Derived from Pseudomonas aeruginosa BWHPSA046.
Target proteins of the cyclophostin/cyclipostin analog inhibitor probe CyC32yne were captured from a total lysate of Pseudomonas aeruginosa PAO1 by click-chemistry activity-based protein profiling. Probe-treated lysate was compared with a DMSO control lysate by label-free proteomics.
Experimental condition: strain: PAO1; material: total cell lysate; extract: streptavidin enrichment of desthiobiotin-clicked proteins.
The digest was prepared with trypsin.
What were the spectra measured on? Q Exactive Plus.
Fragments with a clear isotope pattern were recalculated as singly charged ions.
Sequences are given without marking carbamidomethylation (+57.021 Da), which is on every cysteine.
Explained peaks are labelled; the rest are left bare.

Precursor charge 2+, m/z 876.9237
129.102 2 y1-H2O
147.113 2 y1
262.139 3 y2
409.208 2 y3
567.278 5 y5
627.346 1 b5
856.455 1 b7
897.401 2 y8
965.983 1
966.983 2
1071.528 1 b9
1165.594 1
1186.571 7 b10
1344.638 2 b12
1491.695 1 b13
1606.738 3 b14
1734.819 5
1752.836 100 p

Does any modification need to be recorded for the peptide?
No, nothing to report.

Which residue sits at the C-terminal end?
Lysine (K)

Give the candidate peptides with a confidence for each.
LRDLETQSQDGTFDK, 99%

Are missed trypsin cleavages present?
Number missed: 1, directly after R2.

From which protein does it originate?
Small ribosomal subunit protein uS2 (rpsB, O82850), residues 114 to 128.

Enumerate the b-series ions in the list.
b5, b7, b9, b10, b12, b13 and b14.

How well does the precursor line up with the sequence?
The theoretical m/z is 876.9236, which gives an error of +0.1 ppm.